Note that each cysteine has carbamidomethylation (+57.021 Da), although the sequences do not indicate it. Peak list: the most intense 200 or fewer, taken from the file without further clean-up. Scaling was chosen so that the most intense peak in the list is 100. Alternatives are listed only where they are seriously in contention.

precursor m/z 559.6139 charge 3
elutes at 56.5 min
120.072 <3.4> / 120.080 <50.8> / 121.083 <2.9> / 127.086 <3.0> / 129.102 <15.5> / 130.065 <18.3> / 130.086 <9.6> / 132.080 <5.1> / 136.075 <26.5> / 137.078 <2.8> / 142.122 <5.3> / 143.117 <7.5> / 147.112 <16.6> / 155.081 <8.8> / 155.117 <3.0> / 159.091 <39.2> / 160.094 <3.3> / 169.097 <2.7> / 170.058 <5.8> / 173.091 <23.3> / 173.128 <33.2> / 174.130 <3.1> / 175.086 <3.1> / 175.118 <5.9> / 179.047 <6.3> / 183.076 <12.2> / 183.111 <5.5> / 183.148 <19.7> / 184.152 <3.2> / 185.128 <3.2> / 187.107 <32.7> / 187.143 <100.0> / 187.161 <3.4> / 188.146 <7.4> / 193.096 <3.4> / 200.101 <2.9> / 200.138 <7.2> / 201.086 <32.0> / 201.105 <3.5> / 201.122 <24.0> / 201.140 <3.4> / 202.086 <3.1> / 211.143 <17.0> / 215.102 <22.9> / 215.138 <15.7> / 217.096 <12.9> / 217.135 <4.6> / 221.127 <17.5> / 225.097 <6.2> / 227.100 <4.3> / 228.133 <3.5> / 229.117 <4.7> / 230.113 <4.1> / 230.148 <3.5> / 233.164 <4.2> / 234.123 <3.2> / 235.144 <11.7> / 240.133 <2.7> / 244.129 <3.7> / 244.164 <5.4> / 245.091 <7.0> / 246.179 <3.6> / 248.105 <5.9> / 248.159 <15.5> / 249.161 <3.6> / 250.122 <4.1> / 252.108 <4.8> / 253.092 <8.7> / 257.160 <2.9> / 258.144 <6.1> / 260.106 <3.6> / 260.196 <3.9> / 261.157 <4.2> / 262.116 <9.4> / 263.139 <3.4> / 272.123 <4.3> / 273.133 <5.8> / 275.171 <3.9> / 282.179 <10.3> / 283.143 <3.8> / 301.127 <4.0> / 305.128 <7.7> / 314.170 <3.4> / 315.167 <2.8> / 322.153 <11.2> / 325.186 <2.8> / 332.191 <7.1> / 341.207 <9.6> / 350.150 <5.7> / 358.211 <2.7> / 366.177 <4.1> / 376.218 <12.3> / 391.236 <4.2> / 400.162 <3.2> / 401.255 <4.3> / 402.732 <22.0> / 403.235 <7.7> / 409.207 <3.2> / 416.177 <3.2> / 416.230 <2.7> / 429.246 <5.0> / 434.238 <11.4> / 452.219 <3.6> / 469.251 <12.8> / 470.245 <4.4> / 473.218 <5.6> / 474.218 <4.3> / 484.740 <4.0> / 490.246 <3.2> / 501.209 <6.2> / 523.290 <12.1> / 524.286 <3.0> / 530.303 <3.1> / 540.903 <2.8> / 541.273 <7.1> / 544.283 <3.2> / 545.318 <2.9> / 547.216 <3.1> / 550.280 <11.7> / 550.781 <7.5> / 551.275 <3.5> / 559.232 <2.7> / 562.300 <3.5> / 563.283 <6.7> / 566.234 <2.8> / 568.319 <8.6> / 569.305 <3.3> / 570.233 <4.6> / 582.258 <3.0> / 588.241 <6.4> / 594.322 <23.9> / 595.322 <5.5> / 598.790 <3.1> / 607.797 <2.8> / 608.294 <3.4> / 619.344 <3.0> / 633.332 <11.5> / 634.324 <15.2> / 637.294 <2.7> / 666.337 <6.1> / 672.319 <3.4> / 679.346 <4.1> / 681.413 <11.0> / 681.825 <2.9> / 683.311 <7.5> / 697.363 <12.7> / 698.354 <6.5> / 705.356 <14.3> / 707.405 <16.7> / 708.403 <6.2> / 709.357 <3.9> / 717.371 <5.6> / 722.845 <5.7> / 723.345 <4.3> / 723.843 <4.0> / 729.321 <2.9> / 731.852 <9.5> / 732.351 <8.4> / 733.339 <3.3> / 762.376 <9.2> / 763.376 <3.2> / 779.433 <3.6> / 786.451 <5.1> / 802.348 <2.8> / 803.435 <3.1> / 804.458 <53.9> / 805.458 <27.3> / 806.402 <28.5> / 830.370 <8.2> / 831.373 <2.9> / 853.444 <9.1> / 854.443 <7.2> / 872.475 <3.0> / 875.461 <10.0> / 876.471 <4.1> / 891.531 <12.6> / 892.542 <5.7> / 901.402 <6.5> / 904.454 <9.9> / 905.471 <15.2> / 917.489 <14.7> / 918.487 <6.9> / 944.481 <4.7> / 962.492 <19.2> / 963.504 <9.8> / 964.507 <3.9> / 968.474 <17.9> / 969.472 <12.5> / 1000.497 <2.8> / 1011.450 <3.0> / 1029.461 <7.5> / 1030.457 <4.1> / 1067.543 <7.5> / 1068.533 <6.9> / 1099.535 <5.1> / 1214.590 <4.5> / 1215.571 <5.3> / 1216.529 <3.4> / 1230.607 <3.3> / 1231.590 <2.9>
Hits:
  TLTFDHSLEAQWTK, confident
Modifications: none
Elemental formula: C76H113N19O24
Calculated monoisotopic mass: 1675.8206 Da
Precursor error: -0.4 ppm
Explained intensity: 27%
Backbone bonds with an ion: 11 of 13
Source protein: Procathepsin L (CTSL, P07711)
Position in protein: 18-31
Measured neutral mass: 1675.820 Da
Peptide ends: one end was not made by the enzyme
Order taken from the database: T1-L2, T3-F4
Ion assignments: F immonium = 120.080 | F immonium M+1 = 121.083 | y1-H2O = 129.102 | y1-NH3 = 130.086 | y1 = 147.112 | W immonium = 159.091 | W immonium M+1 = 160.094 | a2 = 187.143 | a2 M+1 = 188.146 | b2 = 215.138 | y2-H2O = 230.148 | y2 = 248.159 | y2 M+1 = 249.161 | int. LEA = 314.170 | int. FDH = 400.162 | y3-H2O = 416.230 | y3 = 434.238 | int. TFDH = 501.209 | y9-H2O²⁺ = 541.273 | y4-H2O = 544.283 | y9²⁺ = 550.280 | y9²⁺ M+1 = 550.781 | y4 = 562.300 | y10-H2O²⁺ = 598.790 | y10²⁺ = 607.797 | y10²⁺ M+1 = 608.294 | y5 = 633.332 | y11-H2O²⁺ = 672.319 | y12-H2O²⁺ = 722.845 | y12-H2O²⁺ M+1 = 723.345 | y12-H2O²⁺ M+2 = 723.843 | y12²⁺ = 731.852 | y12²⁺ M+1 = 732.351 | y6 = 762.376 | y6 M+1 = 763.376 | y7 = 875.461 | y7 M+1 = 876.471 | y8-H2O = 944.481 | y8 = 962.492 | y8 M+1 = 963.504 | y8 M+2 = 964.507

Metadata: Derived from Homo sapiens. Sample details: material: saliva. Digested with trypsin. Measured on Q Exactive (HCD).